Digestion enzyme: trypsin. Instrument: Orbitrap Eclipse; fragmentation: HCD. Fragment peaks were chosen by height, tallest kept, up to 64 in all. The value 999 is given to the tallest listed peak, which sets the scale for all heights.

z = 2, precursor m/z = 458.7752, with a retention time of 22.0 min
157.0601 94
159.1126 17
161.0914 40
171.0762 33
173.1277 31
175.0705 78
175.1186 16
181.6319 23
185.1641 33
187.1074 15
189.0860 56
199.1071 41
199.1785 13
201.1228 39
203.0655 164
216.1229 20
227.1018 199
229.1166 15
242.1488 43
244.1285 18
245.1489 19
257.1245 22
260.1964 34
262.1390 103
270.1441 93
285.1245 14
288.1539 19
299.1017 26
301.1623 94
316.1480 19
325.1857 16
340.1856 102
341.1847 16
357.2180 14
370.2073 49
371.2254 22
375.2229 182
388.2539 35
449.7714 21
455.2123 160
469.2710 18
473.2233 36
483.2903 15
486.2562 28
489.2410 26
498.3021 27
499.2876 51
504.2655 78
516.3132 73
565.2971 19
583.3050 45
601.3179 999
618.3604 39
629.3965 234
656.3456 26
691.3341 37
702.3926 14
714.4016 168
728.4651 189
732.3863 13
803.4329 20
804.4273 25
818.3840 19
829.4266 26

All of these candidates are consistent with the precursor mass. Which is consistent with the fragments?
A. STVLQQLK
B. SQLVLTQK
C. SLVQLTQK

A fits best.

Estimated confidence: 99%
Peak annotations: y5 (629.3965), y6 (728.4651), b3-H2O (270.1441), y4 (516.3132), b2 (189.0860), y4-NH3 (499.2876), int LQQ (370.2073), a2 (161.0914), y3 (388.2539), y2 (260.1964), b2-H2O (171.0762), y4-H2O (498.3021), y3-NH3 (371.2254), p-H2O++ (449.7714), b3 (288.1539), int LQQL (483.2903)
Likely co-fragmented peptide: SDIPEIDK [z=2] - b2 (203.0655), y2 (262.1390), b3 (316.1480), y3 (375.2229), y4 (504.2655), y5 (601.3179), y6 (714.4016), y7 (829.4266)